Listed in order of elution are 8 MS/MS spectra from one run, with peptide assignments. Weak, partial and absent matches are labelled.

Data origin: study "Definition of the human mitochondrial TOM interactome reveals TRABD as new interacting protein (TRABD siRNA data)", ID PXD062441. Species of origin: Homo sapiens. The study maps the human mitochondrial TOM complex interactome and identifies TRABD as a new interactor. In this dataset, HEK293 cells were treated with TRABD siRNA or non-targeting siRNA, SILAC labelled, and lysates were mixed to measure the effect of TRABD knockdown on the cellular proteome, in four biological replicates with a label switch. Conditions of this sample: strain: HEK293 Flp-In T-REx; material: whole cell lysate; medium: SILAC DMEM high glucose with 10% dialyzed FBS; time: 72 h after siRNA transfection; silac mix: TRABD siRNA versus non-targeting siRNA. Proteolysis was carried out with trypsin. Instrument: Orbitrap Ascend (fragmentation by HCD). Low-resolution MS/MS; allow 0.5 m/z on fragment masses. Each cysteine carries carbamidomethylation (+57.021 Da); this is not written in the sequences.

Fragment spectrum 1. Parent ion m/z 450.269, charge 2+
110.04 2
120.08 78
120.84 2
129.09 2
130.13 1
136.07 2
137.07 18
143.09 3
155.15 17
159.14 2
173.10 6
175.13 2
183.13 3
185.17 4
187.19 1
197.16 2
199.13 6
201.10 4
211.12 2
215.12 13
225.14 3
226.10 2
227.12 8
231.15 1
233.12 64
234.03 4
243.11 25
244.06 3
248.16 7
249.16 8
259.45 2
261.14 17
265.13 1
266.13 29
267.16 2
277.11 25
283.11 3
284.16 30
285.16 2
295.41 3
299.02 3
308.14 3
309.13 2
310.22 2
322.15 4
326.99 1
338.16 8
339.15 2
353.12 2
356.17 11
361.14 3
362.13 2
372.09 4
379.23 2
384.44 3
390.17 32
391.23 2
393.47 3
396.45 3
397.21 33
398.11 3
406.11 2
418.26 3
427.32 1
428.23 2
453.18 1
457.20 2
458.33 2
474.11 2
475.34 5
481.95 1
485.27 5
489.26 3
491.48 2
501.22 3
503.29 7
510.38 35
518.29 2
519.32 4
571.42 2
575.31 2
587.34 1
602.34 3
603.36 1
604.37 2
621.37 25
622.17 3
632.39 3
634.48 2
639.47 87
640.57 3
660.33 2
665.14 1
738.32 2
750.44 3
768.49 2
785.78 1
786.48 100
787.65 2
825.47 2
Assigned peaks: 155.15: y1 +K[Label:13C(6)15N(2)] | 284.16: y2 +E | 397.21: y3 +L | 510.38: y4 +L | 639.47: y5 +E | 786.48: y6 +F | 261.14: b2 +LF | 390.17: b3 +E | 503.29: b4 +L | 137.07: y1-H2O | 266.13: y2-H2O | 621.37: y5-H2O | 243.11: b2-H2O | 485.27: b4-H2O | 233.12: a2 | 475.34: a4 | 120.08: immonium F | 391.23: b3 isotope | 398.11: y3 isotope | 640.57: y5 isotope | 787.65: y6 isotope
Peptide candidates:
#1 LFELLEK[Label:13C(6)15N(2)] (50%)
#2 IFEILEK[Label:13C(6)15N(2)] (50%)
I/L variants: identical fragment masses.

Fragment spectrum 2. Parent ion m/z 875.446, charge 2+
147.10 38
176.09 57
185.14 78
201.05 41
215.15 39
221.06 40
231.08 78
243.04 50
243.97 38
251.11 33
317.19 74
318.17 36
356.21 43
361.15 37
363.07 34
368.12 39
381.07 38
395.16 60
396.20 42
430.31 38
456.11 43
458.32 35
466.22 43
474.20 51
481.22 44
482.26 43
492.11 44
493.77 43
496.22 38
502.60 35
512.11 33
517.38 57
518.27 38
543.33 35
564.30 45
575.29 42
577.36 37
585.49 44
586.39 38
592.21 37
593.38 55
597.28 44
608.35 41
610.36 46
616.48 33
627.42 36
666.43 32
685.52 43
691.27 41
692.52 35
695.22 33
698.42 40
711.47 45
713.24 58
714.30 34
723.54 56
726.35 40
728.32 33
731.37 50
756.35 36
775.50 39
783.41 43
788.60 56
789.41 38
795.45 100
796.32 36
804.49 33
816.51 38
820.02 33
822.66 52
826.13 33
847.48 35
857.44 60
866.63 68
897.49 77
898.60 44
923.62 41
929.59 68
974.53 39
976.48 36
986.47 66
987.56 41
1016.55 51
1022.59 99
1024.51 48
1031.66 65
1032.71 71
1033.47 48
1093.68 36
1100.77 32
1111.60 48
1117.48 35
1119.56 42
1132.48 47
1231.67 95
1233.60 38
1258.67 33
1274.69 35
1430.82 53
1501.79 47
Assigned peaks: 610.36: y5 | 723.54: y6 +I | 822.66: y7 +V | 923.62: y8 +T | 1024.51: y9 +T | 1111.60: y10 +S | 1258.67: y11 +F | 1430.82: y13 +GD | 1501.79: y14 +A | 492.11: b5 | 726.35: b7 +FS | 866.63: precursor-H2O^2
Peptide candidates:
#1 FTAGDFSTTVIQNVNK[Label:13C(6)15N(2)] (90%)
Calculated monoisotopic mass: 1748.8825 Da; Protein: V-type proton ATPase subunit D (ATP6V1D, Q9Y5K8)

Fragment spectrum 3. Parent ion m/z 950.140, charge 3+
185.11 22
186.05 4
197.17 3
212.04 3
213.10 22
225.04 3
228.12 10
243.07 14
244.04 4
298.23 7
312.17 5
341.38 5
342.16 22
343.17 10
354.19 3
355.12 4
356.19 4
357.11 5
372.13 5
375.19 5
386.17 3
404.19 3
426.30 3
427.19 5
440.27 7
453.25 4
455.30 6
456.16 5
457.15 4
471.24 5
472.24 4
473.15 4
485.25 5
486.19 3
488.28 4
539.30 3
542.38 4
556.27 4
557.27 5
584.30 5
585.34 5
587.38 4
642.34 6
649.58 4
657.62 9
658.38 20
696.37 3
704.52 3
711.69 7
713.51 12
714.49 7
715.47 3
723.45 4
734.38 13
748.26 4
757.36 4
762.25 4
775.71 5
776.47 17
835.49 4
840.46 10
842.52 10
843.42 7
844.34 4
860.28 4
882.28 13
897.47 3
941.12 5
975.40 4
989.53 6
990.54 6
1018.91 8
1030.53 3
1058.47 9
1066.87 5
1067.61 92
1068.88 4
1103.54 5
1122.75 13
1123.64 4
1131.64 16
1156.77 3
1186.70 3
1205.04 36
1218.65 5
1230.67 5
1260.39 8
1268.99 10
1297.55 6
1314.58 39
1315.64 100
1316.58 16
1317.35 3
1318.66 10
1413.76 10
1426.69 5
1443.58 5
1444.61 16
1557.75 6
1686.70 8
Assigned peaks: 185.11: y1 +R[Label:13C(6)15N(4)] | 734.38: y6 | 776.47: y13^2 | 882.28: y15^2 +PD | 975.40: y17^2 +SV | 1018.91: y18^2 +S | 1067.61: y19^2 +P | 1131.64: y20^2 +Q | 1205.04: y21^2 +F | 1268.99: y22^2 +Q | 1318.66: y23^2 +V | 213.10: b2 +VI | 312.17: b3 +V | 440.27: b4 +Q | 587.38: b5 +F | 1297.55: b12 | 1426.69: b13 +E | 835.49: b15^2 +WG | 1218.65: y11-H2O | 1122.75: y20-H2O^2 | 1058.47: b19^2 or y19-H2O^2
Peptide candidates:
#1 VIVQFQPSSVPDEWGTTQDGQTR[Label:13C(6)15N(4)]PR[Label:13C(6)15N(4)] (99%)
Calculated monoisotopic mass: 2847.4055 Da; Protein: SEC23-interacting protein (SEC23IP, Q9Y6Y8)

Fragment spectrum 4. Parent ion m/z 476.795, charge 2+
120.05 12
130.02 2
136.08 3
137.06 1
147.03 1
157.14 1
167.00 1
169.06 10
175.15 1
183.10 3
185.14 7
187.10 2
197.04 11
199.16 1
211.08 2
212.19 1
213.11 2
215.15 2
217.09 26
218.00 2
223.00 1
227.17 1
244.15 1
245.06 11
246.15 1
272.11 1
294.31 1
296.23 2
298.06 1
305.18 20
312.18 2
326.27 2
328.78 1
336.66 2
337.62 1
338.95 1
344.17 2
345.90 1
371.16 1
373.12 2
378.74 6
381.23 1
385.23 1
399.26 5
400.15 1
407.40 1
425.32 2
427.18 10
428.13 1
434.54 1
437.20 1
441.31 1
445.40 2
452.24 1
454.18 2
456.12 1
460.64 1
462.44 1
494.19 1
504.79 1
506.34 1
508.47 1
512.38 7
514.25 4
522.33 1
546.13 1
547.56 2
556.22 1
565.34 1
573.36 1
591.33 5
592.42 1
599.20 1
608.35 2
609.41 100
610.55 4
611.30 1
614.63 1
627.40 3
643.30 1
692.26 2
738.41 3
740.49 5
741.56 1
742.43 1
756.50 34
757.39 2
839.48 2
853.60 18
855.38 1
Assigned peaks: 185.14: y1 +R[Label:13C(6)15N(4)] | 399.26: y3 +TL | 512.38: y4 +L | 609.41: y5 +P | 305.18: y5^2 | 756.50: y6 +F | 378.74: y6^2 | 853.60: y7 +P | 427.18: y7^2 | 197.04: b2 +VP | 344.17: b3 +F | 591.33: y5-H2O | 738.41: y6-H2O | 169.06: a2 | 627.40: a6 | 740.49: a7 | 120.05: immonium F | 400.15: y3 isotope | 610.55: y5 isotope | 757.39: y6 isotope
Peptide candidates:
#1 VPFPLTLR[Label:13C(6)15N(4)] (99%)
Calculated monoisotopic mass: 951.5781 Da; Protein: ER membrane protein complex subunit 3 (EMC3, Q9P0I2)

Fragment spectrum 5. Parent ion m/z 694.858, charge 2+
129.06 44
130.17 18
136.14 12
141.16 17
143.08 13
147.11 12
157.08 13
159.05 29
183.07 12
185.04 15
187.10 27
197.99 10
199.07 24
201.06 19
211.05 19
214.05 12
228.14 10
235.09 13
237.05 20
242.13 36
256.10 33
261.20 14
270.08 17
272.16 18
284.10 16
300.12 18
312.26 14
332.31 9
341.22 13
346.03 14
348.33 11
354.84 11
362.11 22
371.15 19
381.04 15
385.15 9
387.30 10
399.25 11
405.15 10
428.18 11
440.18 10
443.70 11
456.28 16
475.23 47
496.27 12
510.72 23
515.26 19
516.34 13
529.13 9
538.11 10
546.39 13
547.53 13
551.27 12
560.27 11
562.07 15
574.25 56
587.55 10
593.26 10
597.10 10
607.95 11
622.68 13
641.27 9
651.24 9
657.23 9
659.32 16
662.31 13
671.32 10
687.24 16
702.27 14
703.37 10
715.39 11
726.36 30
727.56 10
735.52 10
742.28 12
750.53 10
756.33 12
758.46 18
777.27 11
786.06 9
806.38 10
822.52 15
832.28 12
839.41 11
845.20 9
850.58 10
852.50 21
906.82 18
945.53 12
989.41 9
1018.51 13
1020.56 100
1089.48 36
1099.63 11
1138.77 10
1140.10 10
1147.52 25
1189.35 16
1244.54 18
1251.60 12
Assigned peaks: 428.18: y3 +CLK[Label:13C(6)15N(2)] | 515.26: y4 +S | 662.31: y5 +F | 777.27: y6 +D | 1018.51: y8 +LQ | 1089.48: y9 +A | 300.12: b2 +LW | 371.15: b3 +A | 272.16: a2 | 456.28: a4 | 159.05: immonium W
Peptide candidates:
#1 LWALQDFSCLK[Label:13C(6)15N(2)] (65%)

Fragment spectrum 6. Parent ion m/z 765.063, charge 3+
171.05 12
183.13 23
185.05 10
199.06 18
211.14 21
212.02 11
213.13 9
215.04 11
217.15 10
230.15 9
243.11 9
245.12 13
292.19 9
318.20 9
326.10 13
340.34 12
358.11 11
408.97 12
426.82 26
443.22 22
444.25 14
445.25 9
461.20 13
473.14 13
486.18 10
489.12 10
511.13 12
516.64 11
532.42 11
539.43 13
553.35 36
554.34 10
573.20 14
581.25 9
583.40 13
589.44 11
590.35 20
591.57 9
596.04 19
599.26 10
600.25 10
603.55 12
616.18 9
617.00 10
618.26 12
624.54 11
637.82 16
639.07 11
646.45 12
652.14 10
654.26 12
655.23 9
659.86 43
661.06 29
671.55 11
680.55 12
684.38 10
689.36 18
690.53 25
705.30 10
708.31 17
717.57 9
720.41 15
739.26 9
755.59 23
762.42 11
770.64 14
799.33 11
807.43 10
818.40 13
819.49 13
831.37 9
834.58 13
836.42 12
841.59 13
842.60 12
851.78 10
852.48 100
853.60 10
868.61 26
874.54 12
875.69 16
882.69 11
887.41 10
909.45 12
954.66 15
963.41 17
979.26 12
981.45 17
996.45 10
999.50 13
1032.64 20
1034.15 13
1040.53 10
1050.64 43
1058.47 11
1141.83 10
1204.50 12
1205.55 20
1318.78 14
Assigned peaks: 185.05: y1 +R[Label:13C(6)15N(4)] | 553.35: y5 | 654.26: y6 +T | 755.59: y7 +T | 852.48: y8 +P | 1050.64: y10 +PT | 599.26: y11^2 +F | 245.12: b2 +FP | 358.11: b3 +L | 473.14: b4 +D | 799.33: b6 +YY | 999.50: b8 +SI | 217.15: a2 | 554.34: y5 isotope | 853.60: y8 isotope
Peptide candidates:
#1 FPLDYYSIPFPTPTTPLTGR[Label:13C(6)15N(4)] (99%)
Calculated monoisotopic mass: 2292.1706 Da; Protein: Ubiquitin-associated protein 2-like (UBAP2L, Q14157)

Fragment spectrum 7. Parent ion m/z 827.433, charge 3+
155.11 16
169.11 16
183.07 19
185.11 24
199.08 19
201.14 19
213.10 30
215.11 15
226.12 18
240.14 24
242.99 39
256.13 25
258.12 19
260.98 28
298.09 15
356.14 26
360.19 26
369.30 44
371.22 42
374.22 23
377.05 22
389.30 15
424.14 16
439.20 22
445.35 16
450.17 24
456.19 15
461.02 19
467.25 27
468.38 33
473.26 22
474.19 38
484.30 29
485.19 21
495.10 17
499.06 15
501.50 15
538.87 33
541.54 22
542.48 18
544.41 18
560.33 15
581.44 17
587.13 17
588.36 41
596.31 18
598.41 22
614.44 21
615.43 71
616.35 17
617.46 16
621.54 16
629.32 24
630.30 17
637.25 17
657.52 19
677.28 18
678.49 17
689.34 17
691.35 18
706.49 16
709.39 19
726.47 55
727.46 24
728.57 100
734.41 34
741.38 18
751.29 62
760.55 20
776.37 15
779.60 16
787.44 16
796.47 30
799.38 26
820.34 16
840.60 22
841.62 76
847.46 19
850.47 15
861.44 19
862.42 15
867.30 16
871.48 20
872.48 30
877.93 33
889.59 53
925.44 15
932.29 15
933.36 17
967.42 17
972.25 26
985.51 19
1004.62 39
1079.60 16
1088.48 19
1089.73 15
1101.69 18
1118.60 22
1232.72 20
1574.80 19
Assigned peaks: 155.11: y1 +K[Label:13C(6)15N(2)] | 256.13: y2 +T | 369.30: y3 +L | 468.38: y4 +V | 615.43: y5 +F | 728.57: y6 +I | 841.62: y7 +L | 1004.62: y8 +Y | 1118.60: y9 +N | 1232.72: y10 +N | 796.47: y13^2 +PDF | 877.93: y14^2 +Y | 371.22: b3 +LEQ | 484.30: b4 +L | 726.47: b6 +NQ | 889.59: b7 +Y | 820.34: b13^2 | 467.25: b4-NH3 | 709.39: b6-NH3 | 871.48: b7-H2O | 872.48: b7-NH3 | 215.11: a2 | 861.44: a7 | 598.41: b5 or y5-NH3 | 1101.69: y9-NH3 or b9 | 616.35: y5 isotope | 727.46: b6 isotope
Peptide candidates:
#1 LEQLNQYPDFNNYLIFVLTK[Label:13C(6)15N(2)] (99%)
Calculated monoisotopic mass: 2479.2879 Da; Protein: Transportin-1 (TNPO1, Q92973)

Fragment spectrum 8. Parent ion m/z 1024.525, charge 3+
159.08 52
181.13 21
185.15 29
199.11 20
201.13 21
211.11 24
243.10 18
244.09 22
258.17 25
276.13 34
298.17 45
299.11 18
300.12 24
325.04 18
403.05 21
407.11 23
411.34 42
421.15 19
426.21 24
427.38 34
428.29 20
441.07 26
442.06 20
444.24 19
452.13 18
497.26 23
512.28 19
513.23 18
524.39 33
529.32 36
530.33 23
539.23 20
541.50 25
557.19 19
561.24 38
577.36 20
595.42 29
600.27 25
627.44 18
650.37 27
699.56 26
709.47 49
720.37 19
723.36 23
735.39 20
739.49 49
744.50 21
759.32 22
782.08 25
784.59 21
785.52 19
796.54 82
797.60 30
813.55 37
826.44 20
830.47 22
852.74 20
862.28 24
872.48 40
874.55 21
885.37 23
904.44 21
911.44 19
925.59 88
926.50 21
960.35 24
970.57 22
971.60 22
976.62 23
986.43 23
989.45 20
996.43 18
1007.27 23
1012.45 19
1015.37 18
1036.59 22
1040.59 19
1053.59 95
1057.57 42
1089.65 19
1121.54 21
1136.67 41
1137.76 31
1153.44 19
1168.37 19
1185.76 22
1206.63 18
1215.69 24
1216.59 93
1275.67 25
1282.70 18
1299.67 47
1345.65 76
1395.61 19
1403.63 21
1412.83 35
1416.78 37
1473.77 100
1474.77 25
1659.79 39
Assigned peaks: 185.15: y1 +R[Label:13C(6)15N(4)] | 298.17: y2 +L | 411.34: y3 +L | 524.39: y4 +L | 595.42: y5 +A | 709.47: y6 +N | 796.54: y7 +S | 925.59: y8 +E | 1053.59: y9 +Q | 1216.59: y10 +Y | 1345.65: y11 +E | 1416.78: y12 +A | 1473.77: y13 +G | 1659.79: y14 +W | 830.47: y14^2 | 276.13: b2 +FQ | 561.24: b5 +LGD | 759.32: b7 +PT | 872.48: b8 +L | 986.43: b9 +N | 1057.57: b10 +A | 529.32: b10^2 | 1299.67: b12 +LE | 1412.83: b13 +I | 1036.59: y9-NH3 | 258.17: b2-H2O | 159.08: immonium W | 797.60: y7 isotope | 926.50: y8 isotope | 1474.77: y13 isotope
Peptide candidates:
#1 FQLGDPTLNALEIWGAEYQESNALLLR[Label:13C(6)15N(4)] (99%)
Calculated monoisotopic mass: 3070.5639 Da; Protein: Phosphoribosylformylglycinamidine synthase (PFAS, O15067)